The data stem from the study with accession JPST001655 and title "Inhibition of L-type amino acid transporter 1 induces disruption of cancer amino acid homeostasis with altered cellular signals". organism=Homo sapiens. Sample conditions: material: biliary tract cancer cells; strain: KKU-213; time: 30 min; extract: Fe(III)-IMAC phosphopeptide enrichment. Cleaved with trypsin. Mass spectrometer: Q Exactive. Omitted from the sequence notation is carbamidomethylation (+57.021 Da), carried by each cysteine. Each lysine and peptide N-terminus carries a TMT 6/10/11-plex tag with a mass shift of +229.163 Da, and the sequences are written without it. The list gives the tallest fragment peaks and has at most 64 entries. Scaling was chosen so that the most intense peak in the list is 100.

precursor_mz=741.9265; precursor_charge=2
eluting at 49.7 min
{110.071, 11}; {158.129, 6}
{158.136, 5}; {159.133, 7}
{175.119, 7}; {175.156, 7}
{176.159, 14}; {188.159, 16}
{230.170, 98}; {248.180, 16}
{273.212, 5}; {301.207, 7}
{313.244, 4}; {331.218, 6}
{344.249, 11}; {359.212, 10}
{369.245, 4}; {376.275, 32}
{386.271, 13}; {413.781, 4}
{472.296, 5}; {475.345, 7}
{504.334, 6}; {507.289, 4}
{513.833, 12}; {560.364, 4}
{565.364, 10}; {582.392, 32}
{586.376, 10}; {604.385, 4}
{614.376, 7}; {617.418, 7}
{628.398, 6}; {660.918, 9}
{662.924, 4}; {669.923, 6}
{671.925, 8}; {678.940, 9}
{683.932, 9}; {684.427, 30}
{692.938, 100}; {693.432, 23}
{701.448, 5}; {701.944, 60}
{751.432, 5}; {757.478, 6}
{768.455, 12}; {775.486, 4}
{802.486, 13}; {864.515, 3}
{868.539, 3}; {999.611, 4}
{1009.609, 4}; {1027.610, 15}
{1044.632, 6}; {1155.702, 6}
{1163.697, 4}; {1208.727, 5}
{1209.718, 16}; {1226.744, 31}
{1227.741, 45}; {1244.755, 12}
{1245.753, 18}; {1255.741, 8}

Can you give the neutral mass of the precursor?
1481.838 Da; that is (m/z − 1.00728) times 2.

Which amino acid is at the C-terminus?
That is lysine (K).

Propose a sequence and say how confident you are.
ELRGT(+79.97)LQK [almost certain]

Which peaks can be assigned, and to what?
- whole tag, 230.170
- a_1, 331.218
- b_1, 359.212
- y_1, 376.275
- b_2, 472.296
- y_2, 504.334
- y_7-98^2, 513.833
- y_3, 617.418
- b_3, 628.398
- precursor-98^2, 692.938
- y_5-98, 757.478
- b_5-98, 768.455

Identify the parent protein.
Splicing regulator ARVCF (ARVCF, O00192), residues 834 to 841.